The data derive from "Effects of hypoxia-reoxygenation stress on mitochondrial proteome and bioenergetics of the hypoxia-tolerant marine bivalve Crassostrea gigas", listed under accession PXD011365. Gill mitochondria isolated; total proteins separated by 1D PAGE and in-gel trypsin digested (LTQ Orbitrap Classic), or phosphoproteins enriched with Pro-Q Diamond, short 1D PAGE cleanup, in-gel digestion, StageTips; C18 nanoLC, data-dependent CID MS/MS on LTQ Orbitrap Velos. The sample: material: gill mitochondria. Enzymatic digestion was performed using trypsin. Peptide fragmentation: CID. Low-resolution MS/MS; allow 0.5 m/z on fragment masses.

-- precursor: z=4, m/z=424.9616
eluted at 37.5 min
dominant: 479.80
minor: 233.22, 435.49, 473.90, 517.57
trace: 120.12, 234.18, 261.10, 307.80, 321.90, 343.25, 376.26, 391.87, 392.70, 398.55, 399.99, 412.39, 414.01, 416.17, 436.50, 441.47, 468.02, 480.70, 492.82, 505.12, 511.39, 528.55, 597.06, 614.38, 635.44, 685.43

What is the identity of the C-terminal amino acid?
K = lysine.

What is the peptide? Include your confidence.
FIDEHAISVASQDHK
How sure: 99%

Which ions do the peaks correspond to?
614.38 (y5+) | 307.80 (y5++) | 685.43 (y6+) | 343.25 (y6++) | 492.82 (y9++) | 528.55 (y10++) | 597.06 (y11++) | 479.80 (y13+++) | 261.10 (b2+) | 376.26 (b3+) | 233.22 (a2+) | 473.90 (y13-H2O+++ or y13-NH3+++) | 517.57 (y14+++ or b14+++)

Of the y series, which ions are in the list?
y5, y6, y9, y10, y11 and y13.

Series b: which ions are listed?
b2 and b3.

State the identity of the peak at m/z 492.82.
It is y9++ at m/z 492.82: the last 9 residues (ISVASQDHK), charge 2+.